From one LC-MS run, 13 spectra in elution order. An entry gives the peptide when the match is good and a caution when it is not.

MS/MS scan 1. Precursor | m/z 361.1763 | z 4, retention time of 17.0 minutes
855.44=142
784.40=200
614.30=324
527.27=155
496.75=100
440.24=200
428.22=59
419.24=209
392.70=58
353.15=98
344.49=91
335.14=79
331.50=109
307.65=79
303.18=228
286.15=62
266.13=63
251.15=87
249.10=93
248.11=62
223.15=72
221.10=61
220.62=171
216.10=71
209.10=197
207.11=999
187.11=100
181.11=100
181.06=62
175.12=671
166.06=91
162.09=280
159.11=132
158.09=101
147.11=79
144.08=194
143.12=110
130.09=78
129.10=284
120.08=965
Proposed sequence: SFSQHAGLSSHQR (confidence 0.99)
Mods: none
Monoisotopic mass: 1440.6858 Da
Backbone bonds with an ion: 8 of 12
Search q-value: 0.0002
From protein: Zinc finger and SCAN domain-containing protein 21 (Zscan21, Q07231)
Precursor neutral mass: 1440.676 Da
Peak identities: 175.12 -> y1, 303.18 -> y2, 440.24 -> y3, 220.62 -> y3++, 527.27 -> y4, 614.30 -> y5, 307.65 -> y5++, 784.40 -> y7, 392.70 -> y7++, 855.44 -> y8, 428.22 -> y8++, 496.75 -> y9++, 331.50 -> y9+++, 158.09 -> y1-NH3, 286.15 -> y2-NH3, 207.11 -> a2, 181.11 -> int HA-CO, 209.10 -> int HA, 216.10 -> int SQ, 266.13 -> int QH, 335.14 -> int SQH-H2O, 353.15 -> int SQH, 120.08 -> immonium F

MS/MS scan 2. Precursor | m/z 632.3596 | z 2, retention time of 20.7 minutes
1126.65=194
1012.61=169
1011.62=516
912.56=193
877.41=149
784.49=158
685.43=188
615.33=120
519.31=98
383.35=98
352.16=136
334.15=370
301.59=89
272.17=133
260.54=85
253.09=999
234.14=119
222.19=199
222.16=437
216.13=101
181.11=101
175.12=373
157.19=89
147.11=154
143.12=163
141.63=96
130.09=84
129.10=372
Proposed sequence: HDVQVLTAKPR (confidence 0.99)
Mods: none
Monoisotopic mass: 1262.7095 Da
Backbone bonds with an ion: 7 of 10
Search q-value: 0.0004
From protein: Chondroitin sulfate proteoglycan 4 (Cspg4, Q8VHY0)
Precursor neutral mass: 1262.705 Da
Peak identities: 175.12 -> y1, 272.17 -> y2, 685.43 -> y6, 784.49 -> y7, 912.56 -> y8, 1011.62 -> y9, 1126.65 -> y10, 253.09 -> b2, 352.16 -> b3, 334.15 -> b3-H2O

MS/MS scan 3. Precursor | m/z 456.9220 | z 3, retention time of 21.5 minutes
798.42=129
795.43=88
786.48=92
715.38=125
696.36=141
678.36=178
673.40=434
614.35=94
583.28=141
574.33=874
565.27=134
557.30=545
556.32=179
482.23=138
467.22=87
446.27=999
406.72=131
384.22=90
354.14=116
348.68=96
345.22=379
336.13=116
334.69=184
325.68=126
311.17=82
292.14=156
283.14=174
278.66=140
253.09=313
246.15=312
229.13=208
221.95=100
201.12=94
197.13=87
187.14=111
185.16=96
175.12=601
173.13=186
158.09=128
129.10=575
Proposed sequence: TKDHTLVQTVAR (confidence 0.99)
Mods: none
Monoisotopic mass: 1367.7521 Da
Backbone bonds with an ion: 8 of 11
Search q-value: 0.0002
From protein: Ribosomal RNA processing protein 1 homolog B (Rrp1b, Q91YK2)
Precursor neutral mass: 1367.744 Da
Peak identities: 175.12 -> y1, 246.15 -> y2, 345.22 -> y3, 446.27 -> y4, 574.33 -> y5, 673.40 -> y6, 786.48 -> y7, 482.23 -> b4, 583.28 -> b5, 292.14 -> b5++, 696.36 -> b6, 348.68 -> b6++, 795.43 -> b7, 158.09 -> y1-NH3, 229.13 -> y2-NH3, 556.32 -> y5-H2O, 557.30 -> y5-NH3, 278.66 -> y5-H2O++, 565.27 -> b5-H2O, 283.14 -> b5-H2O++, 678.36 -> b6-H2O, 173.13 -> int TV-CO, 201.12 -> int TV, 253.09 -> int DH, 336.13 -> int DHT-H2O, 354.14 -> int DHT, 467.22 -> int DHTL

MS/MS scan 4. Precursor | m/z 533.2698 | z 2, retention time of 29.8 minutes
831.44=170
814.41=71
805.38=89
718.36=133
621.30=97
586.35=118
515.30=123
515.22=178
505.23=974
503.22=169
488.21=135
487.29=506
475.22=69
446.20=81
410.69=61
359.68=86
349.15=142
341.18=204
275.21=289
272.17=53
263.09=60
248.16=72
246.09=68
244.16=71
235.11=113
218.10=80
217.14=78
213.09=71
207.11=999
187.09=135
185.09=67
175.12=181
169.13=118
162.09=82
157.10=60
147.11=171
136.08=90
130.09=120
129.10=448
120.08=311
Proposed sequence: SFNMVPDKK (confidence 0.99)
Mods: none
Monoisotopic mass: 1064.5325 Da
Backbone bonds with an ion: 6 of 8
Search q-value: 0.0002
From protein: Centromere protein C (Cenpc, P49452)
Precursor neutral mass: 1064.525 Da
Peak identities: 147.11 -> y1, 275.21 -> y2, 487.29 -> y4, 586.35 -> y5, 831.44 -> y7, 235.11 -> b2, 349.15 -> b3, 129.10 -> y1-H2O, 130.09 -> y1-NH3, 814.41 -> y7-NH3, 207.11 -> a2, 185.09 -> int PD-CO, 213.09 -> int PD, 218.10 -> int NM-CO, 246.09 -> int NM, 341.18 -> int PDK, 120.08 -> immonium F

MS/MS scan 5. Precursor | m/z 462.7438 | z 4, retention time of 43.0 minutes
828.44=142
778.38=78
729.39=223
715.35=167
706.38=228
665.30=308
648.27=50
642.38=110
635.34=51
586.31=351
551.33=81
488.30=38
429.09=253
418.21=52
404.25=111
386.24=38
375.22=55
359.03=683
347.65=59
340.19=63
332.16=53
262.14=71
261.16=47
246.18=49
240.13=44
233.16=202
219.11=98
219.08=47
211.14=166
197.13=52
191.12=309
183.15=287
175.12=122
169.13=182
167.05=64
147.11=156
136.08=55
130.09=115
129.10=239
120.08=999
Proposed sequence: KEFGGGHIKDEVFGTVK (confidence 0.60)
Precursor neutral mass: 1846.946 Da
Peak identities: 147.11 -> y1, 246.18 -> y2, 404.25 -> y4, 129.10 -> y1-H2O, 130.09 -> y1-NH3, 386.24 -> y4-H2O, 240.13 -> b2-H2O, 120.08 -> immonium F

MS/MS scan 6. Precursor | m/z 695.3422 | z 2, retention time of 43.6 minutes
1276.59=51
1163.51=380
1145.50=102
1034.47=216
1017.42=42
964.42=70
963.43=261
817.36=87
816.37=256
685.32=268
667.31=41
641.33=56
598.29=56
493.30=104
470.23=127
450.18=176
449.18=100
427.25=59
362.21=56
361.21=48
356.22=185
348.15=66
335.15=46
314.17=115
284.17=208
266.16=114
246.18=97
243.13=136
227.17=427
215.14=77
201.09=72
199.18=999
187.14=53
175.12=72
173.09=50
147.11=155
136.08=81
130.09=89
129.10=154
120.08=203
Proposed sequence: IIEAFMSQGEHK (confidence 0.99)
Mods: none
Monoisotopic mass: 1388.6758 Da
Backbone bonds with an ion: 10 of 11
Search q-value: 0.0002
From protein: Protein ELYS (Ahctf1, Q8CJF7)
Precursor neutral mass: 1388.670 Da
Peak identities: 147.11 -> y1, 284.17 -> y2, 470.23 -> y4, 598.29 -> y5, 685.32 -> y6, 816.37 -> y7, 963.43 -> y8, 1034.47 -> y9, 1163.51 -> y10, 1276.59 -> y11, 227.17 -> b2, 356.22 -> b3, 427.25 -> b4, 129.10 -> y1-H2O, 130.09 -> y1-NH3, 266.16 -> y2-H2O, 667.31 -> y6-H2O, 1145.50 -> y10-H2O, 199.18 -> a2, 173.09 -> int EA-CO, 201.09 -> int EA, 215.14 -> int IE-CO, 243.13 -> int IE, 314.17 -> int IEA, 348.15 -> int EAF, 120.08 -> immonium F

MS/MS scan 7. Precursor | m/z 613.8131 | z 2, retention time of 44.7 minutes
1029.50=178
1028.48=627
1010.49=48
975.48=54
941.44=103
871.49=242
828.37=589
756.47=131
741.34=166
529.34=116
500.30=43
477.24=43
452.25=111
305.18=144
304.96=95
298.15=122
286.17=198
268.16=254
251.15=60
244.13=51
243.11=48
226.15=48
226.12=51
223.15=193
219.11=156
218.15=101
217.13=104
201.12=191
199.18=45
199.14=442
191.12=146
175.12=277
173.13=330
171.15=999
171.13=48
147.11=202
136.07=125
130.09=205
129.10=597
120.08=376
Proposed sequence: VVSISSSDFSAK (confidence 0.99)
Mods: none
Monoisotopic mass: 1225.6190 Da
Backbone bonds with an ion: 8 of 11
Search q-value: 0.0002
From protein: Protein TASOR (Tasor, Q69ZR9)
Precursor neutral mass: 1225.612 Da
Peak identities: 147.11 -> y1, 218.15 -> y2, 305.18 -> y3, 452.25 -> y4, 741.34 -> y7, 828.37 -> y8, 941.44 -> y9, 1028.48 -> y10, 199.14 -> b2, 286.17 -> b3, 129.10 -> y1-H2O, 130.09 -> y1-NH3, 201.12 -> y2-NH3, 1010.49 -> y10-H2O, 268.16 -> b3-H2O, 171.15 -> a2, 120.08 -> immonium F

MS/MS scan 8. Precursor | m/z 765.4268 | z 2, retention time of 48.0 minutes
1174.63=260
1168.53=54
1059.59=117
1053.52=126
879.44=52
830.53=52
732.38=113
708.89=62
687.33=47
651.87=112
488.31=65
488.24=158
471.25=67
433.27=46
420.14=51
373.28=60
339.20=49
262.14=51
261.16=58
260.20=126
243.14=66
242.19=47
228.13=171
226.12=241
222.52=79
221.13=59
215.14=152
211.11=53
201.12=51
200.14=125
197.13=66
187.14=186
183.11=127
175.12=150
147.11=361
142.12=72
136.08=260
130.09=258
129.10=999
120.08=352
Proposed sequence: LNKDNDTLKDLLK (confidence 0.99)
Mods: none
Monoisotopic mass: 1528.8461 Da
Backbone bonds with an ion: 9 of 12
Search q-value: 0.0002
From protein: Golgi reassembly-stacking protein 2 (Gorasp2, Q99JX3)
Precursor neutral mass: 1528.839 Da
Peak identities: 147.11 -> y1, 260.20 -> y2, 373.28 -> y3, 488.31 -> y4, 830.53 -> y7, 1059.59 -> y9, 1174.63 -> y10, 651.87 -> y11++, 708.89 -> y12++, 228.13 -> b2, 471.25 -> b4, 129.10 -> y1-H2O, 130.09 -> y1-NH3, 242.19 -> y2-H2O, 211.11 -> b2-NH3, 339.20 -> b3-NH3, 200.14 -> a2

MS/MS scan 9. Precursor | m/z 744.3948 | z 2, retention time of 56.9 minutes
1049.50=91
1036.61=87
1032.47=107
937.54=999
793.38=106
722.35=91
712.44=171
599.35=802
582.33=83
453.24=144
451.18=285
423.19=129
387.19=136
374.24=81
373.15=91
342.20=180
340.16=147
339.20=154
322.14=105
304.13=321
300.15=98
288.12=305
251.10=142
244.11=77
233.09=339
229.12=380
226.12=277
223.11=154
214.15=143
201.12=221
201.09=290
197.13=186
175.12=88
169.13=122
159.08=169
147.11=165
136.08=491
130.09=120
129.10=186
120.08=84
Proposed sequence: YSAEVPQLPQNLK as its M+1 isotope (confidence 0.90)
Mods: none
Monoisotopic mass: 1485.7827 Da
Backbone bonds with an ion: 8 of 12
Precursor neutral mass: 1486.775 Da (M+1 peak)
Peak identities: 147.11 -> y1, 374.24 -> y3, 599.35 -> y5, 712.44 -> y6, 937.54 -> y8, 1036.61 -> y9, 251.10 -> b2, 322.14 -> b3, 451.18 -> b4, 129.10 -> y1-H2O, 130.09 -> y1-NH3, 582.33 -> y5-NH3, 233.09 -> b2-H2O, 304.13 -> b3-H2O, 223.11 -> a2, 423.19 -> a4, 159.08 -> int SA, 169.13 -> int VP-CO, 197.13 -> int VP, 201.09 -> int AE, 226.12 -> int PQ, 288.12 -> int SAE, 300.15 -> int AEV, 339.20 -> int PQL, 340.16 -> int PQN, 387.19 -> int SAEV, 453.24 -> int LPQN, 136.08 -> immonium Y
Likely also present: DLLVQQASQC(+57.02)LSK (2+), giving 229.12 -> b2, 342.20 -> b3, 722.35 -> y6, 793.38 -> y7, 1049.50 -> y9

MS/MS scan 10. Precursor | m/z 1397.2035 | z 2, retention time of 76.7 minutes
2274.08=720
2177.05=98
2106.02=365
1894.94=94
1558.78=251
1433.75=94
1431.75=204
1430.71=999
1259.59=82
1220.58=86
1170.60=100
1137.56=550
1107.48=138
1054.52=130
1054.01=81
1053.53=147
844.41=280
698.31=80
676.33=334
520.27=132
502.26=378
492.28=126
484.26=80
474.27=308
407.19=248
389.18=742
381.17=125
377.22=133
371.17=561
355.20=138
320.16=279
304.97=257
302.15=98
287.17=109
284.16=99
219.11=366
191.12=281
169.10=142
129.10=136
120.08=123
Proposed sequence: AFTSLPAPDTSFKPLLSEEQQEMVK (confidence 0.90)
Mods: none
Monoisotopic mass: 2792.3942 Da
Backbone bonds with an ion: 11 of 24
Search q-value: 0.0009
From protein: Tip-associated protein (Nxf2, Q4ZGD8)
Precursor neutral mass: 2792.392 Da
Peak identities: 377.22 -> y3, 1107.48 -> y9, 1220.58 -> y10, 1430.71 -> y12, 1558.78 -> y13, 2106.02 -> y18, 1053.53 -> y18++, 2177.05 -> y19, 2274.08 -> y20, 1137.56 -> y20++, 219.11 -> b2, 320.16 -> b3, 407.19 -> b4, 520.27 -> b5, 129.10 -> y1-H2O, 302.15 -> b3-H2O, 389.18 -> b4-H2O, 502.26 -> b5-H2O, 191.12 -> a2, 492.28 -> a5, 169.10 -> int PA, 381.17 -> int PAPD, 676.33 -> int PDTSFK, 120.08 -> immonium F

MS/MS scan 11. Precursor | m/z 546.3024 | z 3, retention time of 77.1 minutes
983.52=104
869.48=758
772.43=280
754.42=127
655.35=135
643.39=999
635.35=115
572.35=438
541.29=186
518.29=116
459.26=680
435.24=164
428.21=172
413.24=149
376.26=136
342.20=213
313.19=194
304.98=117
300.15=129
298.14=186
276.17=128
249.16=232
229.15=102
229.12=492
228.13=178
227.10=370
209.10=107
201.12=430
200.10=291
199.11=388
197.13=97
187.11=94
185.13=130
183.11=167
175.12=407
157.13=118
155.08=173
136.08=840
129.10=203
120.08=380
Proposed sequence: IDIAQLNPEALGNIR (confidence 0.99)
Mods: none
Monoisotopic mass: 1635.8944 Da
Backbone bonds with an ion: 11 of 14
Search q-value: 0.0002
From protein: Borealin (Cdca8, Q8BHX3)
Precursor neutral mass: 1635.885 Da
Peak identities: 175.12 -> y1, 459.26 -> y4, 572.35 -> y5, 643.39 -> y6, 772.43 -> y7, 869.48 -> y8, 435.24 -> y8++, 983.52 -> y9, 229.12 -> b2, 342.20 -> b3, 413.24 -> b4, 541.29 -> b5, 754.42 -> y7-H2O, 201.12 -> a2, 157.13 -> int IA-CO, 185.13 -> int IA, 199.11 -> int PE-CO, 200.10 -> int AQ, 227.10 -> int PE, 228.13 -> int LN, 298.14 -> int PEA, 300.15 -> int DIA, 313.19 -> int IAQ, 428.21 -> int DIAQ

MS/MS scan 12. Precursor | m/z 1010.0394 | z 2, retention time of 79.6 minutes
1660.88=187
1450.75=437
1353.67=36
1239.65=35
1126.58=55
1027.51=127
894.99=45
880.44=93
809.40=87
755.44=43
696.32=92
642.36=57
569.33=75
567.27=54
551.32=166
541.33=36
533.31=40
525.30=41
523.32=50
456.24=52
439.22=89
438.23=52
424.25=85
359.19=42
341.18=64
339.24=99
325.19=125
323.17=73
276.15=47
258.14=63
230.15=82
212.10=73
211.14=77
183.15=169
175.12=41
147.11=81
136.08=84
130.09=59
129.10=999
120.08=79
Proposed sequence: ETKPIPNLVFAIEQYEK (confidence 0.99)
Mods: none
Monoisotopic mass: 2018.0724 Da
Backbone bonds with an ion: 14 of 16
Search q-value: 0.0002
From protein: Fanconi anemia group I protein homolog (Fanci, Q8K368)
Precursor neutral mass: 2018.064 Da
Peak identities: 147.11 -> y1, 276.15 -> y2, 439.22 -> y3, 567.27 -> y4, 696.32 -> y5, 809.40 -> y6, 880.44 -> y7, 1027.51 -> y8, 1126.58 -> y9, 1239.65 -> y10, 1450.75 -> y12, 1660.88 -> y14, 894.99 -> y15++, 359.19 -> b3, 456.24 -> b4, 569.33 -> b5, 129.10 -> y1-H2O, 130.09 -> y1-NH3, 258.14 -> y2-H2O, 341.18 -> b3-H2O, 438.23 -> b4-H2O, 551.32 -> b5-H2O, 541.33 -> a5, 183.15 -> int PI-CO, 211.14 -> int PI, 212.10 -> int PN, 230.15 -> int TK, 325.19 -> int IPN, 339.24 -> int KPI, 424.25 -> int PNLV, 642.36 -> int PNLVFA, 120.08 -> immonium F, 136.08 -> immonium Y

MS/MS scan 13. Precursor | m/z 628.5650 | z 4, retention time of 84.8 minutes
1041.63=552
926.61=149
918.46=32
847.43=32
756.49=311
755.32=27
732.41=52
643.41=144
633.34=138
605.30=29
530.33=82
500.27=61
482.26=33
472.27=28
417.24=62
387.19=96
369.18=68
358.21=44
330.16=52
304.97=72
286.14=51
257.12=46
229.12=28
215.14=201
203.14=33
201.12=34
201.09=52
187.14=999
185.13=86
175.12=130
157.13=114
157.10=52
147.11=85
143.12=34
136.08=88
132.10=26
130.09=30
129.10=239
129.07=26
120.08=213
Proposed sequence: GVDSSSHQLVQALAEAADVGAQMVK (confidence 0.90)
Mods: none
Monoisotopic mass: 2510.2435 Da
Backbone bonds with an ion: 7 of 24
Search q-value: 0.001
From protein: Speckle targeted PIP5K1A-regulated poly(A) polymerase (Tut1, Q8R3F9)
Precursor neutral mass: 2510.231 Da
Peak identities: 147.11 -> y1, 633.34 -> y6, 732.41 -> y7, 847.43 -> y8, 918.46 -> y9, 157.10 -> b2, 605.30 -> b12++, 130.09 -> y1-NH3, 129.10 -> a2
Likely also present: TIDGILLLIER (2+), giving 175.12 -> y1, 215.14 -> b2, 330.16 -> b3, 387.19 -> b4, 417.24 -> y3, 500.27 -> b5, 530.33 -> y4, 643.41 -> y5, 756.49 -> y6, 926.61 -> y8, 1041.63 -> y9

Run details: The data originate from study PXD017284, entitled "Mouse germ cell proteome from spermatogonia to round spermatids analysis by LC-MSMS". Taxonomy: Mus musculus. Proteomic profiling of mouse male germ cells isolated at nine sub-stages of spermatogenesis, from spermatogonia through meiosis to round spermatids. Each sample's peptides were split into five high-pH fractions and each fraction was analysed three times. Lysis in urea/thiourea/SDS buffer, DTT reduction, IAM alkylation, trypsin digestion; high-pH reversed-phase fractionation into five fractions; Ultimate 3000 nanoLC with Q Exactive HF data-dependent MS/MS. Sample details: material: male germ cells; fraction: fraction 3. Peptides were produced with trypsin as the protease. Spectra were acquired by HCD fragmentation; the instrument was Q Exactive HF.